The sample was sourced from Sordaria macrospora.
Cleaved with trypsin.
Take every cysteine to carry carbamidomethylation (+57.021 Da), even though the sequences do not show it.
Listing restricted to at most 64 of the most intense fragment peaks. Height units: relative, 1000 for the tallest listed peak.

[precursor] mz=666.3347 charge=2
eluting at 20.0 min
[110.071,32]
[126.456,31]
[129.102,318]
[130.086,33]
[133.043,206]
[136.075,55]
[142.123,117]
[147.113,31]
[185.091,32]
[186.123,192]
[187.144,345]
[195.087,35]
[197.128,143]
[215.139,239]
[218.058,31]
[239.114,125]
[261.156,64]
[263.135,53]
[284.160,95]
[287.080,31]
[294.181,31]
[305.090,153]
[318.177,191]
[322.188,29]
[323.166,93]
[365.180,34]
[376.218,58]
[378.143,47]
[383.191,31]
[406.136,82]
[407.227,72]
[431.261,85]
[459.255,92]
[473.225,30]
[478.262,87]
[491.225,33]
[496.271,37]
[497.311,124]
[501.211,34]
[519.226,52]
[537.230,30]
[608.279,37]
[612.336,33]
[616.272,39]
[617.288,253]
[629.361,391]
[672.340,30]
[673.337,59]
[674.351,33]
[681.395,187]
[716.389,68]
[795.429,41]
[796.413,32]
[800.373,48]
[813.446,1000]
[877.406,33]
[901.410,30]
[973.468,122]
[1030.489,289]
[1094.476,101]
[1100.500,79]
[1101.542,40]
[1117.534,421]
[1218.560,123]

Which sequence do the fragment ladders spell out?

Neutral mass 1330.655 Da (precursor m/z 666.3347, 2+).

y ladder from the C-terminus, baseline water + proton = 19.018:
y2 261.156: +242.138 = perhaps E + L/I, or K + N (order unknown)
y3 318.177: +57.021 = G
y4 431.261: +113.084 = L/I
y6 629.361: +198.100 = perhaps P + T (order unknown)
y7 716.389: +87.028 = S
y8 813.446: +97.057 = P
y9 973.468: +160.022 = C(+57.02)
y10 1030.489: +57.021 = G
y11 1117.534: +87.045 = S
Last y -> MH+ (whole peptide): 214.13 = perhaps L/I + T (order unknown)

b ladder as read from the N-terminus, with a proton (1.007) as the base:
b2 215.139: +214.132 = perhaps L/I + T (order unknown)
b? 519.226: +304.087 = a stretch of undetermined residues
b? 616.272: +97.046 = P
b? 800.373: +184.101 = perhaps P + S (order unknown)
b? 901.410: +101.037 = T

Between the cleavages of b 800.373 and y 629.361, by the precursor mass: 97.06 = P

What the steps support is {214.132}SGCPSPTLG{242.138}; they leave the rest open. Any L could be I.

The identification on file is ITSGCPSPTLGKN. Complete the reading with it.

214.132 Da is IT, whose residues add up to 214.132.
242.138 Da is KN, whose residues add up to 242.138.
The whole peptide comes to 1330.655 Da, against 1330.655 measured.

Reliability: confident, 99%
Peak assignments: [(261.16, "y2"), (318.18, "y3"), (431.26, "y4"), (629.36, "y6"), (716.39, "y7"), (813.45, "y8"), (407.23, "y8(2+)"), (973.47, "y9"), (1030.49, "y10"), (1117.53, "y11"), (1218.56, "y12"), (215.14, "b2"), (519.23, "b5"), (616.27, "b6"), (800.37, "b8"), (901.41, "b9"), (612.34, "y6-NH3"), (795.43, "y8-H2O"), (796.41, "y8-NH3"), (1100.50, "y11-NH3"), (197.13, "b2-H2O"), (284.16, "b3-H2O"), (501.21, "b5-H2O"), (187.14, "a2"), (491.23, "a5"), (185.09, "internal PS"), (186.12, "internal GK"), (218.06, "internal GC"), (287.08, "internal SGC-H2O"), (305.09, "internal SGC"), (383.19, "internal PSPT"), (406.14, "internal TSGC"), (497.31, "internal PTLGK"), (133.04, "imm(C(cam))")]